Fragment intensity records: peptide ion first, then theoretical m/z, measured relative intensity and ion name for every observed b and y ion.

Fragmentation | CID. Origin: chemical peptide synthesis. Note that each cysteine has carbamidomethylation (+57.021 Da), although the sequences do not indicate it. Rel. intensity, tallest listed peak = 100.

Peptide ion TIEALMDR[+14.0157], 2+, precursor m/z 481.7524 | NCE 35
189.135,3.0 y1
215.139,27.0 b2
304.162,7.0 y2
344.182,10.0 b3
374.687,8.0 y6++
415.219,9.0 b4
431.229,2.0 y7++
435.202,24.0 y3
528.303,9.0 b5
548.286,13.0 y4
619.323,20.0 y5
659.343,4.0 b6
748.366,100.0 y6
774.370,4.0 b7

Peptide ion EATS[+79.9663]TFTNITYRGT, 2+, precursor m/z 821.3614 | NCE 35
333.188,16.0 y3
496.251,30.0 y4
597.299,100.0 y5
670.798,2.0 y11++
710.383,27.0 y6
717.249,1.0 b6
721.322,9.0 y12++
733.322,19.0 b12++
756.840,4.0 y13++
761.832,10.0 b13++
824.426,1.0 y7
925.474,29.0 y8
932.340,3.0 b8
1045.424,10.0 b9
1072.542,14.0 y9
1146.471,3.0 b10
1173.590,3.0 y10
1309.535,4.0 b11

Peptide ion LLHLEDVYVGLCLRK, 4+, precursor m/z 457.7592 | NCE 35
227.175,1.0 b2
282.506,3.0 y7+++
288.668,1.0 y4++
303.214,3.0 y2
336.860,16.0 y8+++
345.210,2.0 y5++
361.198,9.0 b6++
364.234,2.0 b3
369.883,3.0 y9+++
373.721,25.0 y6++
410.732,9.0 b7++
416.298,1.0 y3
423.255,53.0 y7++
451.239,2.0 y11+++
488.934,2.0 y12+++
492.263,4.0 b8++
504.787,100.0 y8++
534.620,11.0 y13+++
541.798,1.0 b9++
554.321,9.0 y9++
572.315,34.0 y14+++
576.329,3.0 y4
606.361,3.0 b5
611.834,14.0 y10++
676.356,2.0 y11++
689.413,1.0 y5
706.866,3.0 b12++
721.388,14.0 b6
732.898,3.0 y12++
746.434,2.0 y6
820.456,12.0 b7
983.520,3.0 b8

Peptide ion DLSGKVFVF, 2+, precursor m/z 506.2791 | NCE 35
166.086,23.4 y1
229.118,28.6 b2
265.155,7.8 y2
316.150,9.1 b3
373.172,1.3 b4
374.205,2.6 b7++
392.224,2.6 y7++
412.223,3.9 y3
423.740,13.0 b8++
448.766,3.9 y8++
600.335,6.5 b6
639.386,6.5 y5
696.408,14.3 y6
747.404,18.2 b7
783.440,100.0 y7
846.472,93.5 b8